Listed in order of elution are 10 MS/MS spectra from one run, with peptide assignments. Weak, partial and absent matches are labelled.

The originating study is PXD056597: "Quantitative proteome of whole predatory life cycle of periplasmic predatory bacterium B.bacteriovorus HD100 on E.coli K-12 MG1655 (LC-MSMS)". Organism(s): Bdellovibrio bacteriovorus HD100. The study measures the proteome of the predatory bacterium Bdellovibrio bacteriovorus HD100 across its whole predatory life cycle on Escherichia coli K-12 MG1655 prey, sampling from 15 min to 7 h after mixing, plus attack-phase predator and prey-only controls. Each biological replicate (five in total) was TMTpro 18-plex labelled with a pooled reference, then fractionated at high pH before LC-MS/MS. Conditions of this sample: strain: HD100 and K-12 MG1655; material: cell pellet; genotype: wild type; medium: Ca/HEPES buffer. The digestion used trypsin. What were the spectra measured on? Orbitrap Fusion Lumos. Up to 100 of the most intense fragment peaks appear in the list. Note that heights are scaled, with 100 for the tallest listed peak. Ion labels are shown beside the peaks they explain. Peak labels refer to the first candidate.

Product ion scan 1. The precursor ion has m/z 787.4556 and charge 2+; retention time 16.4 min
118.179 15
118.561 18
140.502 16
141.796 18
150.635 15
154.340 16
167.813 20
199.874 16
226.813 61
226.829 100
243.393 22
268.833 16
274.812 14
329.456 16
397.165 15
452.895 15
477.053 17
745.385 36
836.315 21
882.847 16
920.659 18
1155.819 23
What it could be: unassigned
Measured neutral mass: 1572.897 Da

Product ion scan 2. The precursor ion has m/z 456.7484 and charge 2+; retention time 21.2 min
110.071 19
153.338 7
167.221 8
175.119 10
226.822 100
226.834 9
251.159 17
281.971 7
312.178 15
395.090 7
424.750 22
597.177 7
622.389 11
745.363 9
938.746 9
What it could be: unassigned
Measured neutral mass: 911.482 Da

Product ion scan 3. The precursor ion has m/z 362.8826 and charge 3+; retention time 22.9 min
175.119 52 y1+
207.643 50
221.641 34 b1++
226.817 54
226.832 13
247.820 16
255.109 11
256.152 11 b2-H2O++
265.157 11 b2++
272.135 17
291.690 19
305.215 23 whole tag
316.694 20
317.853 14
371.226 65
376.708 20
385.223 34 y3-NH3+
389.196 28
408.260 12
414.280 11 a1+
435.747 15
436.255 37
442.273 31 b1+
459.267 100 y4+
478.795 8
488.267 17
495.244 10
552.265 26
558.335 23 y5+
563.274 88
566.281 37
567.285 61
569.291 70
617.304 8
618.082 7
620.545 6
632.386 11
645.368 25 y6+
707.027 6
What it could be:
* [TMTpro]-HSVGQVR [about even]
Measured neutral mass: 1085.626 Da

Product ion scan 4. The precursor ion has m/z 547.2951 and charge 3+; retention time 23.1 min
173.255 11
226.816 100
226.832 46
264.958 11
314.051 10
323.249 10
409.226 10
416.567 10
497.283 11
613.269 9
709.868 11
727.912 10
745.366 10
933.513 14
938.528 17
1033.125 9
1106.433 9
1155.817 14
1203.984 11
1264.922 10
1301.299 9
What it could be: no confident match
Measured neutral mass: 1638.863 Da

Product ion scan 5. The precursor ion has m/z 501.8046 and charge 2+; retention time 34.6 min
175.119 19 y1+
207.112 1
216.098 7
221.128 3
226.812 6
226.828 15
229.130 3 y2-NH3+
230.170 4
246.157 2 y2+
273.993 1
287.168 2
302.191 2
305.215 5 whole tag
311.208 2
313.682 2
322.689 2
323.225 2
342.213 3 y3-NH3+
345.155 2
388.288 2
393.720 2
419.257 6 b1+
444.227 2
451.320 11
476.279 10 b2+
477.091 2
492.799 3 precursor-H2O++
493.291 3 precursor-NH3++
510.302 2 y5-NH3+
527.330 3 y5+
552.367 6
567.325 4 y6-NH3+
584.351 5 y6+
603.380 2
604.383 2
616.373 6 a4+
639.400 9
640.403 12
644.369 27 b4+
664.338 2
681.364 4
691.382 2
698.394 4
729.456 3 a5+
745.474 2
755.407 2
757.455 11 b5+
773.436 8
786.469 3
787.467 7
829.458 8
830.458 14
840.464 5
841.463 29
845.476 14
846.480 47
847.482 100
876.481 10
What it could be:
* [TMTpro]-NGPALAR [more likely than not]
Measured neutral mass: 1001.595 Da

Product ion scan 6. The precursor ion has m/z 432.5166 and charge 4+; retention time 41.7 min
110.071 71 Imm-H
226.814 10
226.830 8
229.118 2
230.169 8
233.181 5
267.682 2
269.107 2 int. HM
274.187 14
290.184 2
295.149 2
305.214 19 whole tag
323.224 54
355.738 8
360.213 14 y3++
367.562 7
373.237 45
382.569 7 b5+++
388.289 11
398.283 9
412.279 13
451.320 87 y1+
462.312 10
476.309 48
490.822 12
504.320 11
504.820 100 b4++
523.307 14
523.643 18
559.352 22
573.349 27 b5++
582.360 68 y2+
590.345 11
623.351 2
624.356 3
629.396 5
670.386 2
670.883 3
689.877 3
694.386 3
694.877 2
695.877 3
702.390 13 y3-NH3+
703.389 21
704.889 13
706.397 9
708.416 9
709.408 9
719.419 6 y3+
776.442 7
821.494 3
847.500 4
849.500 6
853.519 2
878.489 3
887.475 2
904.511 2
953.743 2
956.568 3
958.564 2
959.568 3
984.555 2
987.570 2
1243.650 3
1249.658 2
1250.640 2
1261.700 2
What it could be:
* [TMTpro]-VGK[TMTpro]DHMK[TMTpro] [about even]
Measured neutral mass: 1726.037 Da

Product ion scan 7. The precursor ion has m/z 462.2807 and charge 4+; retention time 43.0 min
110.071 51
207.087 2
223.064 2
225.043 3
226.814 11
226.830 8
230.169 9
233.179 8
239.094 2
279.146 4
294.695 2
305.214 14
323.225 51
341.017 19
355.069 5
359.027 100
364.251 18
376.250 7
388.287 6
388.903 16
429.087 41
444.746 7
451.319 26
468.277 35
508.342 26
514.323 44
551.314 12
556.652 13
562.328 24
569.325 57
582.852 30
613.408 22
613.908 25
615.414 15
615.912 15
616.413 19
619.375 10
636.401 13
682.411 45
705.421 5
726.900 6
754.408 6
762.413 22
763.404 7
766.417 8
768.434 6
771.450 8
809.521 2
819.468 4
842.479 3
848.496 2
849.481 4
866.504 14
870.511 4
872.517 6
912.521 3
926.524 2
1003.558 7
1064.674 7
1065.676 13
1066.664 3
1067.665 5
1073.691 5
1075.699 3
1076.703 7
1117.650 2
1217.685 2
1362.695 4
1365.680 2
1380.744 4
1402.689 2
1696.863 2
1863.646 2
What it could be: not identified
Measured neutral mass: 1845.094 Da

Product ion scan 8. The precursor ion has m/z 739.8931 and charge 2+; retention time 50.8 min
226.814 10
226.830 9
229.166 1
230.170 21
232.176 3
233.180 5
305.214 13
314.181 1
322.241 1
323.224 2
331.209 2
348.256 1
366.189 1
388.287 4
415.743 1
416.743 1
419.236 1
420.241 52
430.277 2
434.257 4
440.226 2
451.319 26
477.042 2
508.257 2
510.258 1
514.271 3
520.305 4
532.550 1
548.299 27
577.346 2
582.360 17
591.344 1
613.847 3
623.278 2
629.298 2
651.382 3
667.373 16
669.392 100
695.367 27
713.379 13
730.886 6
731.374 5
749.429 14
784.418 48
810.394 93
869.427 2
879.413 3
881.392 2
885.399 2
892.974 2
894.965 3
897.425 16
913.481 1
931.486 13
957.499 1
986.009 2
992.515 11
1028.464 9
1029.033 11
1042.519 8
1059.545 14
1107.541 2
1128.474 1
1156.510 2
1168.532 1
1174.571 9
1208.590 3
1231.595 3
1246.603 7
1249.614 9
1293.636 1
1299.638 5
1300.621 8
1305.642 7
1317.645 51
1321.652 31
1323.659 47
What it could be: unknown
Measured neutral mass: 1477.772 Da
Part of the spectrum fits: [TMTpro]-ESGK[TMTpro]TDQDTAFVGVR (3+, m/z 740.07): 331.209 [y3+]; 430.277 [y4+]; 577.346 [y5+]; 749.429 [y7+]; 992.515 [y9+]; 1107.541 [y10+]; 1208.590 [y11+]

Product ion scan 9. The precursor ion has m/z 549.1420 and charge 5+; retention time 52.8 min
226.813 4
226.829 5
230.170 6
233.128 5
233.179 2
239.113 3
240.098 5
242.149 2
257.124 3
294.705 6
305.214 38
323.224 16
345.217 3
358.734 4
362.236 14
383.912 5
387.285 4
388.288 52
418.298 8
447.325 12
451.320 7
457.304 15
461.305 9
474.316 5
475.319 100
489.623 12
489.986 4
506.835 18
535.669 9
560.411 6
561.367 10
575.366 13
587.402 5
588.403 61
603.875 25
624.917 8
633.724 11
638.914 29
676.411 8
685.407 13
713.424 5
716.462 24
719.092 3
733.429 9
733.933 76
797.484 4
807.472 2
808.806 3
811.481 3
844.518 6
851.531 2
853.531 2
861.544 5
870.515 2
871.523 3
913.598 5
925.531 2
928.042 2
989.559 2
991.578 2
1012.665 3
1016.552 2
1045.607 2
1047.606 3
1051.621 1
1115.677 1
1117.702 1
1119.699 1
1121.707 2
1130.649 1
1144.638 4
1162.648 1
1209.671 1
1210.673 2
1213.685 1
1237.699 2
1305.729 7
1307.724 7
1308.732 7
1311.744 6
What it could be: no confident match
Measured neutral mass: 2740.674 Da

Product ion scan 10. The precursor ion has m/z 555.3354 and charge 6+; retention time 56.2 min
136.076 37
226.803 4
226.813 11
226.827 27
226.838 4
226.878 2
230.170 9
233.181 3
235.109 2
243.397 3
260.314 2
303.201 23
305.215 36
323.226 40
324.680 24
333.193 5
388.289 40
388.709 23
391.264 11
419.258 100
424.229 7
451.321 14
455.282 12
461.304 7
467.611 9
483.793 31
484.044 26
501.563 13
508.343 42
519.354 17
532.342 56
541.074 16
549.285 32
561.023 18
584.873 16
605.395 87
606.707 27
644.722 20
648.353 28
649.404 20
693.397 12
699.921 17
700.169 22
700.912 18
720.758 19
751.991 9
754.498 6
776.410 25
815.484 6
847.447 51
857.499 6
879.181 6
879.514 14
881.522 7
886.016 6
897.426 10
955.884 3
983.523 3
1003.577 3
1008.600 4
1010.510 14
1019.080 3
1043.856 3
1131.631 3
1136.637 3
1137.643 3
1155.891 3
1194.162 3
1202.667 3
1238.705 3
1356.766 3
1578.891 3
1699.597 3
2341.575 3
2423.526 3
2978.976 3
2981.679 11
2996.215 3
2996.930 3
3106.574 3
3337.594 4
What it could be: no reliable match
Measured neutral mass: 3325.969 Da